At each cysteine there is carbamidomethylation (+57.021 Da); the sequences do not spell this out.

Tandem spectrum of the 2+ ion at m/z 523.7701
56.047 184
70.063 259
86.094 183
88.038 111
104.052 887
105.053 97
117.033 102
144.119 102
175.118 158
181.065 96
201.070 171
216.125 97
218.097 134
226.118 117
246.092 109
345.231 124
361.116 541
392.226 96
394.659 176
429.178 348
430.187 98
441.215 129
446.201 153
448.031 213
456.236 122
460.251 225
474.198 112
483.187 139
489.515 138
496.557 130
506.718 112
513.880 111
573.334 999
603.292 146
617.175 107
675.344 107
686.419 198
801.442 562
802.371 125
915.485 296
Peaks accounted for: 175.12 is y1 +R, 460.25 is y4 +DVA, 573.33 is y5 +I, 686.42 is y6 +L, 801.44 is y7 +D, 915.49 is y8 +N, 246.09 is b2 +MN, 361.12 is b3 +D, 474.20 is b4 +L, 392.23 is y7-H2O^2, 218.10 is a2, 86.09 is imm. L/I, 88.04 is imm. D, 104.05 is imm. M
Possible identities:
1) MNDLIDVAR [99%]
Modifications: none
Theoretical neutral mass: 1045.5226 Da
Precursor error: +2.9 ppm
Matched intensity: 55%
Bonds covered: 6 of 8
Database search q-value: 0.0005
Precursor neutral mass: 1045.526 Da
Order not fixed by the main ion series: D6-A8

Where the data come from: The sample was sourced from Haloferax mediterranei ATCC 33500. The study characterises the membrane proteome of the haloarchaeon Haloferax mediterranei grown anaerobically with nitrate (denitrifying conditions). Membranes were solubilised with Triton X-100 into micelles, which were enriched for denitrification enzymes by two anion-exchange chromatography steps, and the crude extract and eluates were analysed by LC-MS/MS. Protein digestion was performed with trypsin. The experiment used CID for fragmentation.